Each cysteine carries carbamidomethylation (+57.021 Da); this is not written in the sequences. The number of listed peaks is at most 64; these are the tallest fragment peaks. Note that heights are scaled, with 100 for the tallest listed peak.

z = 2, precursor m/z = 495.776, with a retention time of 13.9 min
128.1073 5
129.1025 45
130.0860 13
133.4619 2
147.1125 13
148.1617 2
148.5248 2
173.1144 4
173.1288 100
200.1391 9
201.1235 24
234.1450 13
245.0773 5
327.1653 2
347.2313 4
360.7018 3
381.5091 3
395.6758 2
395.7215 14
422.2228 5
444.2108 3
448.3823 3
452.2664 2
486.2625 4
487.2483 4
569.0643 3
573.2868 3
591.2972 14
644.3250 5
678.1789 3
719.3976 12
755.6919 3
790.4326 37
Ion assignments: 147.1125 y1 +K; 234.1450 y2 +S; 347.2313 y3 +L; 591.2972 y5 +ED; 719.3976 y6 +K; 790.4326 y7 +A; 395.7215 y7^2; 452.2664 y8^2 +I; 201.1235 b2 +SI; 644.3250 b6; 129.1025 y1-18; 130.0860 y1-17; 573.2868 y5-18; 173.1288 a2; 200.1391 int AK; 245.0773 int ED; 444.2108 int AKED
Top hit: SIAKEDLSK
Probability correct: 99%
Chemical formula: C42H75N11O16; Theoretical neutral mass: 989.5393 Da; Matched intensity: 86%; Bond coverage: 7 of 8; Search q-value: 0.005; Protein: Uncharacterized protein (DDB_G0289679, Q54H66); Position in protein: 33-41; Neutral mass: 989.537 Da; Stretches of unproven order: E5-D6

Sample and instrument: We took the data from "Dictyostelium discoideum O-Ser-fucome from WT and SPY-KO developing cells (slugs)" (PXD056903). Source species: Dictyostelium discoideum. O-fucosylated proteins of Dictyostelium discoideum slugs were captured by immunoprecipitation with anti-O-Ser-fucose antibodies. Wild-type AX3 was compared with a spy knockout lacking the O-fucosyltransferase, using three biological replicates with three technical replicates each. Sample conditions: strain: AX3; genotype: wild type; treatment: immunoprecipitation with anti-O-Ser-fucose antibody; extract: anti-FOS immunoprecipitate. The proteins were cleaved with trypsin. Fragmentation by HCD; spectra measured on Q Exactive Plus.